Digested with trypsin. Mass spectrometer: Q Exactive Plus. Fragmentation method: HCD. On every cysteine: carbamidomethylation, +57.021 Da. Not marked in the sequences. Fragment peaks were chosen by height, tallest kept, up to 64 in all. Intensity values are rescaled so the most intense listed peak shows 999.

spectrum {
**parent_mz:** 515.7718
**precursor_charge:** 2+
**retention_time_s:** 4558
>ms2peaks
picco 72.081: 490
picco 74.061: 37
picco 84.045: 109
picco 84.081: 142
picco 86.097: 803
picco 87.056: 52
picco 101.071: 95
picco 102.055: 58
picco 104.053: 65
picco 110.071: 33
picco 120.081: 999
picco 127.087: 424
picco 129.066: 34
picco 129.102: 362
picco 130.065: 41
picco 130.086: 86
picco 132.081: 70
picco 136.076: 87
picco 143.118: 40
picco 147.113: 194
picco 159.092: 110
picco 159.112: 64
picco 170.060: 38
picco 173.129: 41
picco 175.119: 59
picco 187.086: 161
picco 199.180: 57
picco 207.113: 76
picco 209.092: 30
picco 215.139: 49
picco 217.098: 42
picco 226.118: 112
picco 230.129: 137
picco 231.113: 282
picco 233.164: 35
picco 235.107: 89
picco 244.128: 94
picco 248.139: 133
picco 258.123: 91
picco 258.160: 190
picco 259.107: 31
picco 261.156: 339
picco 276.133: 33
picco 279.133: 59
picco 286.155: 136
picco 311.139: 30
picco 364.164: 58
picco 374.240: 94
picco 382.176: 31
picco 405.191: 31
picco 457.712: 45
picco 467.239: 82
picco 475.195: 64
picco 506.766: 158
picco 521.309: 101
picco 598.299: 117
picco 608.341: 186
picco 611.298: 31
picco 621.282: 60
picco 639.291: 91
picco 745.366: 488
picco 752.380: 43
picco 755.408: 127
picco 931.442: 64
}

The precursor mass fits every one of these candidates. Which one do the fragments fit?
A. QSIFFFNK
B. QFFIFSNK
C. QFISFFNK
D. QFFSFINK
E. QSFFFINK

Answer D: QFFSFINK.

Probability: 99%
Peak assignments: 84.045 (immonium Q-NH3); 84.081 (immonium K-NH3); 86.097 (immonium L/I); 87.056 (immonium N); 101.071 (a1); 120.081 (immonium F); 129.102 (y1-H2O); 130.086 (y1-NH3); 147.113 (y1); 207.113 (internal-FS-CO); 217.098 (internal-FS-H2O); 235.107 (internal-FS); 244.128 (y2-NH3); 248.139 (a2); 258.123 (b2-H2O); 259.107 (b2-NH3); 261.156 (y2); 276.133 (b2); 364.164 (internal-FFS-H2O); 374.240 (y3); 382.176 (internal-FFS); 405.191 (b3-H2O); 506.766 (p-H2O²⁺); 521.309 (y4); 608.341 (y5); 639.291 (b5-H2O); 752.380 (b6-H2O); 755.408 (y6)